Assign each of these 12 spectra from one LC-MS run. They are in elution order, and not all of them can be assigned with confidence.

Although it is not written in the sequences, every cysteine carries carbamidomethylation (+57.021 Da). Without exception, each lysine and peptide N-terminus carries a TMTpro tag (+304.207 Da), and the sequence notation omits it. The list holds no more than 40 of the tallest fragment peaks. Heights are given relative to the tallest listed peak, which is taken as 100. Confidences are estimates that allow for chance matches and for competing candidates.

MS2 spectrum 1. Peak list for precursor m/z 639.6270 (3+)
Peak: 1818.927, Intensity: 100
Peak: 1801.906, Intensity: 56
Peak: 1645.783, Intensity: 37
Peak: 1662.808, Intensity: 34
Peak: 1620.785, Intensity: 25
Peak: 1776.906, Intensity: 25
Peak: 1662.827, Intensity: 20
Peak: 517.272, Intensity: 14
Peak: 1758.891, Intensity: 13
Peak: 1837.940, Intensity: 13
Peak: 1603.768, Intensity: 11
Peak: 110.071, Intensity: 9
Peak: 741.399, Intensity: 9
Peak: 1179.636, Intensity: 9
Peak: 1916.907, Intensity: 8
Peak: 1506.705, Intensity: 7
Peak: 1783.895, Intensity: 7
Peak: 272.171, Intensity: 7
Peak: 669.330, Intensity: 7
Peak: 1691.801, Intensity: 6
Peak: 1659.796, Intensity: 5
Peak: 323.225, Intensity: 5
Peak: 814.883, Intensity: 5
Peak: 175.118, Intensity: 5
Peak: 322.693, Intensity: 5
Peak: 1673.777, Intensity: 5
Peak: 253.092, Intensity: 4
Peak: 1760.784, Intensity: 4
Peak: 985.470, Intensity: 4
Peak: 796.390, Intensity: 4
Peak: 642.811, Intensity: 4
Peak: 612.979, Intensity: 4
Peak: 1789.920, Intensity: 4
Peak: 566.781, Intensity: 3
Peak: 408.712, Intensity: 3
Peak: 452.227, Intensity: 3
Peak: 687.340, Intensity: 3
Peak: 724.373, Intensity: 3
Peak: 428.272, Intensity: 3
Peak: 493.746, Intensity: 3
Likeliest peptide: HDTSASTQST[Phospho]PASSR 0.55; else HDTSASTQS[Phospho]TPASSR 0.25; else HDTSAST[Phospho]QSTPASSR 0.05
Organism: Mus musculus
Fragment matches (top candidate):
m/z 517.272: y5
m/z 110.071: imm(H)
m/z 175.118: y1
m/z 566.781: b8++
m/z 408.712: b5++
m/z 452.227: b6++
m/z 687.340: y7-H3PO4
m/z 493.746: b7-H2O++

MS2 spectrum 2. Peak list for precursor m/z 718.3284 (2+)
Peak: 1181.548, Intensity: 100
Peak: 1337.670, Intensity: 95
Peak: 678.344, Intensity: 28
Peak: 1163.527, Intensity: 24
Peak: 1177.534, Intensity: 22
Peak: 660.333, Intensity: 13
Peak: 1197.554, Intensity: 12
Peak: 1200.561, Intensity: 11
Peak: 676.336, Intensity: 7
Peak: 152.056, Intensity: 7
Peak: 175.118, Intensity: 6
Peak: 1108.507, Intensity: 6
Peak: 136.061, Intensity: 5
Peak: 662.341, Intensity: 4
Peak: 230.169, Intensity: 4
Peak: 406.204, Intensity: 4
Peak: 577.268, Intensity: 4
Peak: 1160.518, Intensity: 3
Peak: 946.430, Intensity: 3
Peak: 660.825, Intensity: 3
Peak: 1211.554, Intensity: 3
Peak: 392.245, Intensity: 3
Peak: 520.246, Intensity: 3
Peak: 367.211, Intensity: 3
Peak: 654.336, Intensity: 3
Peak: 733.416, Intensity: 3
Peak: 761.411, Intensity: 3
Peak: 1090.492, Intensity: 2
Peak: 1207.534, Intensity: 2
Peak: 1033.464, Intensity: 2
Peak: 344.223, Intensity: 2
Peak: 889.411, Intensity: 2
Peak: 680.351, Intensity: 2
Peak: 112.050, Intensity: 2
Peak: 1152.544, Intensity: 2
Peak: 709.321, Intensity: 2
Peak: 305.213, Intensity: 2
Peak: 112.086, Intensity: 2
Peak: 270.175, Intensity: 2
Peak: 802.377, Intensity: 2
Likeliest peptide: SGSGS[Phospho]VGNGSSR 0.75; else SGS[Phospho]GSVGNGSSR 0.15
Organism: Mus musculus
Fragment matches (top candidate):
m/z 676.336: y7
m/z 175.118: y1
m/z 662.341: b5-H3PO4
m/z 406.204: y4
m/z 577.268: y6
m/z 946.430: y11-H3PO4
m/z 392.245: b1
m/z 520.246: y5
m/z 761.411: b6-H3PO4
m/z 889.411: y10-H3PO4
m/z 709.321: precursor-H2O++
m/z 305.213: intact tag
m/z 112.086: imm(R-NH3)
m/z 802.377: y9-H3PO4

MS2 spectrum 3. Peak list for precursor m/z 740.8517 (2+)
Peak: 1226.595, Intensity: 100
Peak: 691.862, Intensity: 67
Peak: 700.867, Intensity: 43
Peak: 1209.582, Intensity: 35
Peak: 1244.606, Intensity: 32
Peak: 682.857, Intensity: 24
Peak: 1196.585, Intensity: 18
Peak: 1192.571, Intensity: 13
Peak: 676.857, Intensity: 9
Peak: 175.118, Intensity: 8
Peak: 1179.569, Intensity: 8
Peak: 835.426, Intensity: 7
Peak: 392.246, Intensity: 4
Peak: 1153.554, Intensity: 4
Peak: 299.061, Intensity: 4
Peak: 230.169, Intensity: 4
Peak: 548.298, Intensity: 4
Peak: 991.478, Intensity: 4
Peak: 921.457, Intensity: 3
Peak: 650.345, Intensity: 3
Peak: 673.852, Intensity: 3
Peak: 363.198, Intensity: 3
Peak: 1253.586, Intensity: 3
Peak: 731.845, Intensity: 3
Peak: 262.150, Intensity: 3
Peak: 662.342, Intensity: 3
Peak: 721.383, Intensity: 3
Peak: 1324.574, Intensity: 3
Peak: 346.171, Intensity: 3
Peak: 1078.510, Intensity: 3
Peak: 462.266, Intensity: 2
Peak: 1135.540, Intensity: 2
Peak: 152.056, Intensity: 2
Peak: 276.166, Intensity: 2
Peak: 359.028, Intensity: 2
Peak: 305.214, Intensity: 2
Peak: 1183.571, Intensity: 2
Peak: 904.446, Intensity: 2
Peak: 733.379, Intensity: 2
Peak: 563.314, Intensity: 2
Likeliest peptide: SSS[Phospho]NASTVSTR 0.80; else SS[Phospho]SNASTVSTR 0.20
Organism: Mus musculus
Fragment matches (top candidate):
m/z 691.862: precursor-H3PO4++
m/z 175.118: y1
m/z 835.426: y8
m/z 392.246: b1
m/z 548.298: b3-H3PO4
m/z 991.478: y10-H3PO4
m/z 921.457: b7-H3PO4
m/z 650.345: y6
m/z 363.198: y3
m/z 731.845: precursor-H2O++
m/z 662.342: b4-H3PO4
m/z 721.383: y7
m/z 346.171: y3-NH3
m/z 462.266: y4
m/z 276.166: y2
m/z 305.214: intact tag
m/z 904.446: y9-H3PO4
m/z 733.379: b5-H3PO4
m/z 563.314: y5

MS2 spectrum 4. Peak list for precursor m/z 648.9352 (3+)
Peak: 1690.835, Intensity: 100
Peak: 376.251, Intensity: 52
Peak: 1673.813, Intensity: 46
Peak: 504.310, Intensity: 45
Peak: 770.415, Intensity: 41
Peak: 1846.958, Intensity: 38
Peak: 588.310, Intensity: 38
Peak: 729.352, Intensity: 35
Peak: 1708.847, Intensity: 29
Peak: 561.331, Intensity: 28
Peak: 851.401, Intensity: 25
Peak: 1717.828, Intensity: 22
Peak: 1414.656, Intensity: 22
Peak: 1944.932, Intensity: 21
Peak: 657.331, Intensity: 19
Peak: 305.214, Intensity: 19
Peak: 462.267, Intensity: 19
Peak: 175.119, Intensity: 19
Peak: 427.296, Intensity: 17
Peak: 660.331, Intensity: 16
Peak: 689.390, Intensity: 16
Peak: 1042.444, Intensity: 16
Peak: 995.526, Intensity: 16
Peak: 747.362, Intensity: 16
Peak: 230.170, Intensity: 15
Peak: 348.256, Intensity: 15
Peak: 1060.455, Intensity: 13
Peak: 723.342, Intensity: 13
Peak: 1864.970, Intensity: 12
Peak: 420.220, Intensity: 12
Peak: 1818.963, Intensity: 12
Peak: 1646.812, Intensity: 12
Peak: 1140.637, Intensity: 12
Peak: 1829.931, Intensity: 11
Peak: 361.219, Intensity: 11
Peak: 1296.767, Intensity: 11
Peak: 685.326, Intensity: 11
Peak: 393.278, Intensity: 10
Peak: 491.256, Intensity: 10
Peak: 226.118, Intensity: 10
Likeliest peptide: AQGQES[Phospho]DSS[Phospho]ETSVR 0.85; else AQGQES[Phospho]DS[Phospho]SETSVR 0.10
Formula: C64[13C]7H120N20[15N]2O37P2
Precursor error: +0.1 ppm
Explained intensity: 28%
Organism: Mus musculus
Fragment matches (top candidate):
m/z 376.251: b1
m/z 504.310: b2
m/z 561.331: b3
m/z 305.214: intact tag
m/z 462.267: y4
m/z 175.119: y1
m/z 660.331: y6-H3PO4
m/z 689.390: b4
m/z 747.362: y7-H3PO4
m/z 348.256: a1
m/z 361.219: y3

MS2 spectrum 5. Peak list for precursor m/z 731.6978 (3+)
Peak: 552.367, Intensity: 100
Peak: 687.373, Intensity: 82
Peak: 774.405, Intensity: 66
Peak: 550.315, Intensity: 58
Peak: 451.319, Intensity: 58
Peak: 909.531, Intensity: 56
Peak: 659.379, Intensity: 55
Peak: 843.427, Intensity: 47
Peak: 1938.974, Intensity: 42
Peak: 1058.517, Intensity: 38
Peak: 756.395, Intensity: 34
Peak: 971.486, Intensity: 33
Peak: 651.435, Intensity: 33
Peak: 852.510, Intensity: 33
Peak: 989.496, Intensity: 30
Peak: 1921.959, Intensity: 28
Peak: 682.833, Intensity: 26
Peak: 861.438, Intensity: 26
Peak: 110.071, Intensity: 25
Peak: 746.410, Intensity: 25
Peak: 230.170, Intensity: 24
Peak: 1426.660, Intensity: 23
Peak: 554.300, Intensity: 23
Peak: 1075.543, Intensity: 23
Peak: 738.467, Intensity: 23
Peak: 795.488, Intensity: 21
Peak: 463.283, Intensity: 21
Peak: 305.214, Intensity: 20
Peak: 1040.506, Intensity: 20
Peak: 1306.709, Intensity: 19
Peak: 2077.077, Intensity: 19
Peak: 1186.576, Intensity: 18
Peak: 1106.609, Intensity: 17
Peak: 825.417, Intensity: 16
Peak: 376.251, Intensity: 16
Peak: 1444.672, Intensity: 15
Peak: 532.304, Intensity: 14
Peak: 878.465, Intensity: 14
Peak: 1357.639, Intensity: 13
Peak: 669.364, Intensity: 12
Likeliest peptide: ASSHSSQS[Phospho]QGGGSVTK 0.99
Formula: C74[13C]14H148N23[15N]4O35P
Precursor error: -0.2 ppm
Explained intensity: 78%
Organism: Mus musculus
Fragment matches:
m/z 552.367: y2
m/z 687.373: b4
m/z 774.405: b5
m/z 550.315: b3
m/z 451.319: y1
m/z 909.531: y7
m/z 659.379: a4
m/z 843.427: b6-H2O
m/z 1058.517: b8-H3PO4
m/z 756.395: b5-H2O
m/z 971.486: b7-H2O
m/z 651.435: y3
m/z 852.510: y6
m/z 989.496: b7
m/z 861.438: b6
m/z 110.071: imm(H)
m/z 746.410: a5
m/z 738.467: y4
m/z 795.488: y5
m/z 463.283: b2
m/z 305.214: intact tag
m/z 1186.576: b9-H3PO4
m/z 1106.609: y9-H3PO4
m/z 376.251: b1
m/z 1444.672: b13-H3PO4
m/z 532.304: b3-H2O
m/z 1357.639: b12-H3PO4
m/z 669.364: b4-H2O

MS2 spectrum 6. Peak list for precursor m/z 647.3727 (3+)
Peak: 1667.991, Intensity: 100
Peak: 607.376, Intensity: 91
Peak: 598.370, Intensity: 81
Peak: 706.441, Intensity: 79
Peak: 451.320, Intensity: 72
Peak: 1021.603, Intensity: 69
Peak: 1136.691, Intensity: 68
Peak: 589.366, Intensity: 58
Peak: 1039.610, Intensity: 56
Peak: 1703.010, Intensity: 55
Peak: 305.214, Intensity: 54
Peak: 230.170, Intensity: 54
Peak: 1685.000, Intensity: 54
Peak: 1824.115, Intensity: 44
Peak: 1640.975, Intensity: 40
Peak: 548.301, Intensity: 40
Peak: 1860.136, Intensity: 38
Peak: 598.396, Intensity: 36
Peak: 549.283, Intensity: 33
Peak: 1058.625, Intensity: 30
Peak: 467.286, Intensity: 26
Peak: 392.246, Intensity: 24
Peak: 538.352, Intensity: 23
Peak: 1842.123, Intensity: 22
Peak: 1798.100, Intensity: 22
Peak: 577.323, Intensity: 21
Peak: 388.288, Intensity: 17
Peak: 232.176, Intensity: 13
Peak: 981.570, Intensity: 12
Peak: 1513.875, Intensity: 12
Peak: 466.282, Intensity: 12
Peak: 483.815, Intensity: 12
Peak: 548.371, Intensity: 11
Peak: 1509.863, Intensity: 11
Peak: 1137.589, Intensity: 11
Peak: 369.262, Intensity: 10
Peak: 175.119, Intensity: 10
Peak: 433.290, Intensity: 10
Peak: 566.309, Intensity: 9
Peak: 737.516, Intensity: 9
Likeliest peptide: KQTTS[Phospho]PASK 0.80; else KQTT[Phospho]SPASK 0.15
Organism: Mus musculus
Fragment matches (top candidate):
m/z 706.441: y4
m/z 451.320: y1
m/z 1136.691: b5-H3PO4
m/z 305.214: intact tag
m/z 538.352: y2
m/z 483.815: b3++
m/z 369.262: b1++
m/z 433.290: b2++
m/z 737.516: b1

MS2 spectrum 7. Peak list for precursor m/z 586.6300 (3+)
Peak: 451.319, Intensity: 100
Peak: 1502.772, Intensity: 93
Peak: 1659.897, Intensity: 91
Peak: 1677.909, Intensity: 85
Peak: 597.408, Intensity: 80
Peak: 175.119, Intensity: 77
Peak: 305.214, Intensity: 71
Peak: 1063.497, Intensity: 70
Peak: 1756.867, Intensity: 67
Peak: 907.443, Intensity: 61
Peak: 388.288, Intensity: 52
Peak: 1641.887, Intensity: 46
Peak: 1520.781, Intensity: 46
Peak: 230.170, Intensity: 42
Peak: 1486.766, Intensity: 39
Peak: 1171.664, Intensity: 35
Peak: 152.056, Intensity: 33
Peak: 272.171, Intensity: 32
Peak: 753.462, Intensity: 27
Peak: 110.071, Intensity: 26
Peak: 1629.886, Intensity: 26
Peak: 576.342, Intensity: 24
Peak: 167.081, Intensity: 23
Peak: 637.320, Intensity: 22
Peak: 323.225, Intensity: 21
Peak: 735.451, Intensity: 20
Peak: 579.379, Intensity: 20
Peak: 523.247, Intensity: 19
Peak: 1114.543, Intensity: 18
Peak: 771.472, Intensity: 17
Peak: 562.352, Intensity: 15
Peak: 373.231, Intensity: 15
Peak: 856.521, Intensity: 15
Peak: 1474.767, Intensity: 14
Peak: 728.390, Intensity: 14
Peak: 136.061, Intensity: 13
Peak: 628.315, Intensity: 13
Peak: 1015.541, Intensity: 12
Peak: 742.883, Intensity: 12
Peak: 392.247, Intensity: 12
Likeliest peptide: RDSEDSS[Phospho]PLLVR 0.70; else RDSEDS[Phospho]SPLLVR 0.15
Organism: Mus musculus
Fragment matches (top candidate):
m/z 597.408: y5
m/z 175.119: y1
m/z 305.214: intact tag
m/z 1063.497: b7-H3PO4
m/z 907.443: b5
m/z 753.462: y7-H3PO4
m/z 576.342: b2
m/z 637.320: b9-H3PO4++

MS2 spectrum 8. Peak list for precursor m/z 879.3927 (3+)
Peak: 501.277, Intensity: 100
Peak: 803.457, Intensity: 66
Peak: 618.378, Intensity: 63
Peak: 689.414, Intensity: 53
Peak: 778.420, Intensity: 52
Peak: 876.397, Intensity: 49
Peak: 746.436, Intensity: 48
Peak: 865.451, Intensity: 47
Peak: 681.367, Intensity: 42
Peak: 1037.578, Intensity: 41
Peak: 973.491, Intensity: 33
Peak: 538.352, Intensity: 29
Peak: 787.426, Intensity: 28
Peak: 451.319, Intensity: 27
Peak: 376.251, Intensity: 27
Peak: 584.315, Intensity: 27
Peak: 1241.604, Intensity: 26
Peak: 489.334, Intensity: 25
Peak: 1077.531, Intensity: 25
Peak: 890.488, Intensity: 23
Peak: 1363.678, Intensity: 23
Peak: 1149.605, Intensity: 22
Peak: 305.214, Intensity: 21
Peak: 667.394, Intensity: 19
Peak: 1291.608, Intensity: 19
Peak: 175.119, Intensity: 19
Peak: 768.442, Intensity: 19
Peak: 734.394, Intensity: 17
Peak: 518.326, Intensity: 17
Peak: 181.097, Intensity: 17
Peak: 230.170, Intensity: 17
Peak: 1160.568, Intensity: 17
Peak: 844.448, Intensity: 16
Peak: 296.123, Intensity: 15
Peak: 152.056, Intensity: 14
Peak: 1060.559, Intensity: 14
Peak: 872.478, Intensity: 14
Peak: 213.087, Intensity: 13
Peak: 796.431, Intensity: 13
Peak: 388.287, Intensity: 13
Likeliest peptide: ALEAGGSTSAMT[Phospho]PDSPPT[Phospho]PTQR 0.90
Formula: C97[13C]7H173N27[15N]2O44P2S
Precursor error: +0.0 ppm
Explained intensity: 66%
Organism: Mus musculus
Fragment matches:
m/z 501.277: y4
m/z 803.457: b6
m/z 618.378: b3
m/z 689.414: b4
m/z 778.420: y7-H3PO4
m/z 876.397: y7
m/z 746.436: b5
m/z 865.451: y8-H3PO4
m/z 681.367: y6-H3PO4
m/z 376.251: b1
m/z 584.315: y5-H3PO4
m/z 489.334: b2
m/z 1077.531: y10-H3PO4
m/z 890.488: b7
m/z 1363.678: b12-H3PO4
m/z 1149.605: b10
m/z 305.214: intact tag
m/z 175.119: y1
m/z 1060.559: b9-H2O
m/z 872.478: b7-H2O
m/z 213.087: int(PD)

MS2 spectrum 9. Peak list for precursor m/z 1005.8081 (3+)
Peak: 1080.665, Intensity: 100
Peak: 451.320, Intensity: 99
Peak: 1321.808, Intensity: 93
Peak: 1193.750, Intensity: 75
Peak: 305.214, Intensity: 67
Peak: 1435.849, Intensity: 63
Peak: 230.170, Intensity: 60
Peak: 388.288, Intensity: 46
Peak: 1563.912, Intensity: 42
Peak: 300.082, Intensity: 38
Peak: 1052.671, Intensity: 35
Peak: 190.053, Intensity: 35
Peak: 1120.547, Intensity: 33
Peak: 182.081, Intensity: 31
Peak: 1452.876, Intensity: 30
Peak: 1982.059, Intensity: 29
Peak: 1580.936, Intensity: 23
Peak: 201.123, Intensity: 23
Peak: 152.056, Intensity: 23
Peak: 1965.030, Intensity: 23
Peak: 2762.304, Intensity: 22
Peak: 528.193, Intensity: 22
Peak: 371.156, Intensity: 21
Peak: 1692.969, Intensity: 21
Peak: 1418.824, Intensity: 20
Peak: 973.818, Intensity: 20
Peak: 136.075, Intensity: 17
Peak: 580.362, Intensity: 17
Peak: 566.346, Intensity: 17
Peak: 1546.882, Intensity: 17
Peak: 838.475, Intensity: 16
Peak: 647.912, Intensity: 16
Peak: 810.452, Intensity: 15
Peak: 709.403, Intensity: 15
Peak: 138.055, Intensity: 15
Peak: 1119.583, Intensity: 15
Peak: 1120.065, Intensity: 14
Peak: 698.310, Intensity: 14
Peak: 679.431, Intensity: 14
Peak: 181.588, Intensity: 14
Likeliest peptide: KQSQIQNQQS[Phospho]SDLDSDVEDY 0.40; else KQSQIQNQQSSDLDS[Phospho]DVEDY 0.25; else KQSQIQNQQSS[Phospho]DLDSDVEDY 0.25
Organism: Mus musculus
Fragment matches (top candidate):
m/z 1080.665: b4
m/z 1321.808: b6
m/z 1193.750: b5
m/z 305.214: intact tag
m/z 1435.849: b7
m/z 1563.912: b8
m/z 1052.671: a4
m/z 182.081: y1
m/z 1418.824: b7-NH3
m/z 136.075: imm(Y)
m/z 1546.882: b8-NH3

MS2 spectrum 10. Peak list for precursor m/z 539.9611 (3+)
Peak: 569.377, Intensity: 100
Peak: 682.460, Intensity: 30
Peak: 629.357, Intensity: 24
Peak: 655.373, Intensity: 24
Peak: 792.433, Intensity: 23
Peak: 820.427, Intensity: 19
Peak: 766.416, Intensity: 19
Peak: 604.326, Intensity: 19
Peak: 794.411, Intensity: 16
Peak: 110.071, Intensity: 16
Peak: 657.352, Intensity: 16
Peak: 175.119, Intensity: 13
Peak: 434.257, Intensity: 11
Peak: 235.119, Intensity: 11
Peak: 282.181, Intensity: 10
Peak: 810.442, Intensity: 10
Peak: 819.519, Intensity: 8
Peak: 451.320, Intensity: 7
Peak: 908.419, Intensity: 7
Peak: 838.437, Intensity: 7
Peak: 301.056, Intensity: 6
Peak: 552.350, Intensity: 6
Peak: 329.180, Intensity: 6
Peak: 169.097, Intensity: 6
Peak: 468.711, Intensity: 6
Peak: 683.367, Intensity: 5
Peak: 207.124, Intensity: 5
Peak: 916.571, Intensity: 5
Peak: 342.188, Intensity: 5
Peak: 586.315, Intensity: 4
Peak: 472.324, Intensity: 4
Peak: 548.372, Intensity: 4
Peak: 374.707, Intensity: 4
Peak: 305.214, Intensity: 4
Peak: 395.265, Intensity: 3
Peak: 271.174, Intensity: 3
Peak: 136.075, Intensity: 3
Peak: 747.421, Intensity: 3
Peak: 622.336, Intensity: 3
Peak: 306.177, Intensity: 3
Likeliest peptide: ETS[Phospho]PHLPALIR 0.85; else ET[Phospho]SPHLPALIR 0.15
Formula: C63[13C]7H118N17[15N]2O22P
Precursor error: +0.2 ppm
Explained intensity: 56%
Organism: Mus musculus
Fragment matches (top candidate):
m/z 569.377: y5
m/z 682.460: y6
m/z 604.326: b3-H3PO4
m/z 110.071: imm(H)
m/z 175.119: y1
m/z 434.257: b1
m/z 235.119: int(PH)
m/z 282.181: int(LPA)
m/z 819.519: y7
m/z 838.437: b5-H3PO4
m/z 552.350: y5-NH3
m/z 169.097: int(PA)
m/z 468.711: b5++
m/z 207.124: int(PH-CO)
m/z 916.571: y8
m/z 472.324: y4
m/z 305.214: intact tag
m/z 395.265: int(LPAL)
m/z 271.174: y2-NH3

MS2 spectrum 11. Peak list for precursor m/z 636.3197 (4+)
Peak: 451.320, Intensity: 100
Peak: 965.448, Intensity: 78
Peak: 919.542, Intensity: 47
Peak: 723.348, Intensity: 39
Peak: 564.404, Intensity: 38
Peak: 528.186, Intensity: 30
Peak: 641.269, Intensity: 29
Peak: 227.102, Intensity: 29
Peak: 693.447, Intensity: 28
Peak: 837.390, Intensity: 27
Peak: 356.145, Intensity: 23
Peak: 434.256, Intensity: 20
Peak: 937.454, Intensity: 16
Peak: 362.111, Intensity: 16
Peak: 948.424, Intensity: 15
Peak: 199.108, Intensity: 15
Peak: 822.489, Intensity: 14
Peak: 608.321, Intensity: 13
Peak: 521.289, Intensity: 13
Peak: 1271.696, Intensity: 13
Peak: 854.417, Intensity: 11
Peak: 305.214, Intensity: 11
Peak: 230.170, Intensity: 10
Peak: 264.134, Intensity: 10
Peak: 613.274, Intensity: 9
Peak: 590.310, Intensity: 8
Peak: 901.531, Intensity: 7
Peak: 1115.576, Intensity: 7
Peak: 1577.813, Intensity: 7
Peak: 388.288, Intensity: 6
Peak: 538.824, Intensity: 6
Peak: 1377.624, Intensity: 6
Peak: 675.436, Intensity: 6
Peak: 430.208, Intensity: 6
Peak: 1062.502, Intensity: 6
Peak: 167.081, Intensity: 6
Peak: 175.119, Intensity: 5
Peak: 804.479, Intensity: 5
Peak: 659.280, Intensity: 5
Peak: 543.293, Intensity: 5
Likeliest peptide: ESSDNQPPS[Phospho]PSLPEELK 0.75; else ESSDNQPPSPS[Phospho]LPEELK 0.20
Organism: Mus musculus
Fragment matches (top candidate):
m/z 451.320: y1
m/z 965.448: b6
m/z 919.542: y5
m/z 723.348: b4
m/z 564.404: y2
m/z 227.102: int(PE)
m/z 693.447: y3
m/z 837.390: b5
m/z 356.145: int(PEE)
m/z 434.256: b1
m/z 937.454: a6
m/z 362.111: int(PPS[Phospho])
m/z 948.424: b6-NH3
m/z 199.108: int(PE-CO)
m/z 822.489: y4
m/z 608.321: b3
m/z 521.289: b2
m/z 305.214: intact tag
m/z 590.310: b3-H2O
m/z 901.531: y5-H2O
m/z 1577.813: y11
m/z 675.436: y3-H2O
m/z 1062.502: b7
m/z 804.479: y4-H2O
m/z 659.280: int(PPS[Phospho]PSL)

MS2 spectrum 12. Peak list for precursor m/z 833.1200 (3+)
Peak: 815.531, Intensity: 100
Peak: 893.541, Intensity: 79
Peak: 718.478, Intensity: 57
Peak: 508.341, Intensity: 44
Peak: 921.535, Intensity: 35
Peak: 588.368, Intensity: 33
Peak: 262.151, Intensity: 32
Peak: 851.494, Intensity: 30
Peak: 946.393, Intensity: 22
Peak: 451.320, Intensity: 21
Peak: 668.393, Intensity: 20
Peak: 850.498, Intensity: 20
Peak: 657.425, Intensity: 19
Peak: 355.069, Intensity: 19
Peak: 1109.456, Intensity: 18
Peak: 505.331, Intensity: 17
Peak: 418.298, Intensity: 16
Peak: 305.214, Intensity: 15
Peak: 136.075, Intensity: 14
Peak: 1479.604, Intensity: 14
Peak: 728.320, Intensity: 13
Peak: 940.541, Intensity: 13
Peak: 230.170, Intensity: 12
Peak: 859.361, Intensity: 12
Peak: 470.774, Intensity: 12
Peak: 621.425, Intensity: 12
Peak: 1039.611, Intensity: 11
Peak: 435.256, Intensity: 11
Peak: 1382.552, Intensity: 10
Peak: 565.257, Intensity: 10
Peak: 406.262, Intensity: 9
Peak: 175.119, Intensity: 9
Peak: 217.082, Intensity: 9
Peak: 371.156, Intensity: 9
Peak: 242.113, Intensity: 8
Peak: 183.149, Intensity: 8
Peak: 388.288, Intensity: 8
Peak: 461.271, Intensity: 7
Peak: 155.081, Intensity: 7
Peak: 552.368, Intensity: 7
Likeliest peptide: TIS[Phospho]PPSAVVETDTPPIGK 0.95
Formula: C96[13C]14H184N21[15N]4O37P
Precursor error: +0.3 ppm
Explained intensity: 38%
Organism: Mus musculus
Fragment matches:
m/z 815.531: y5
m/z 718.478: y4
m/z 508.341: y2
m/z 588.368: b3-H3PO4
m/z 451.320: y1
m/z 305.214: intact tag
m/z 940.541: b7-H3PO4
m/z 621.425: y3
m/z 1039.611: b8-H3PO4
m/z 406.262: b1

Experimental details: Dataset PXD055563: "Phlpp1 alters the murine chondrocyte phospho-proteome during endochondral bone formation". Organism of origin: Mus musculus. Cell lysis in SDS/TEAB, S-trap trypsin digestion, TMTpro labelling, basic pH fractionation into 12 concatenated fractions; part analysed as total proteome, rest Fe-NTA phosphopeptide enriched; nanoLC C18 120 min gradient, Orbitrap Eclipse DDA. The sample: material: chondrocytes; extract: phosphopeptide enriched (Fe-NTA); fraction: 09. Proteolytic enzyme: trypsin.